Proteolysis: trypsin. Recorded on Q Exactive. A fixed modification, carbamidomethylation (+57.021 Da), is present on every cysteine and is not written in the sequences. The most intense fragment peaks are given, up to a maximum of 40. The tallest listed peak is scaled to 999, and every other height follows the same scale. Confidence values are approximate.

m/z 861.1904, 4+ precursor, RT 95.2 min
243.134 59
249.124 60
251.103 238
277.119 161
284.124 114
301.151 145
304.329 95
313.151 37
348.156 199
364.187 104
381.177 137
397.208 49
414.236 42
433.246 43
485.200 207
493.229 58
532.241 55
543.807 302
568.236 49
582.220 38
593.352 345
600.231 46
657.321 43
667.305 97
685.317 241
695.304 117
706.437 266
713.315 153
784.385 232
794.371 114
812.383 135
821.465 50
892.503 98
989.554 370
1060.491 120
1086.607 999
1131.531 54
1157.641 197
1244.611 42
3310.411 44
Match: SYIEGYVPSQGDTVVFEAITQAPPADLPHALR - 0.90
Calculated mass: 3440.7252 Da; Precursor mass error: +2.1 ppm
Interpreted peaks: 243.134 = internal IE | 249.124 = internal FE-CO | 251.103 = b2 | 277.119 = internal FE | 284.124 = internal PAD | 301.151 = internal TQA | 313.151 = internal PSQ | 348.156 = internal FEA | 364.187 = b3 | 381.177 = internal PPAD | 397.208 = internal PADL | 414.236 = internal AITQ | 485.200 = internal PSQGD | 493.229 = b4 | 532.241 = b5-H2O | 543.807 = y10++ | 593.352 = y5 | 685.317 = a6 | 695.304 = b6-H2O | 706.437 = y6 | 713.315 = b6 | 784.385 = a7 | 794.371 = b7-H2O | 812.383 = b7 | 821.465 = y7 | 892.503 = y8 | 989.554 = y9 | 1086.607 = y10 | 1157.641 = y11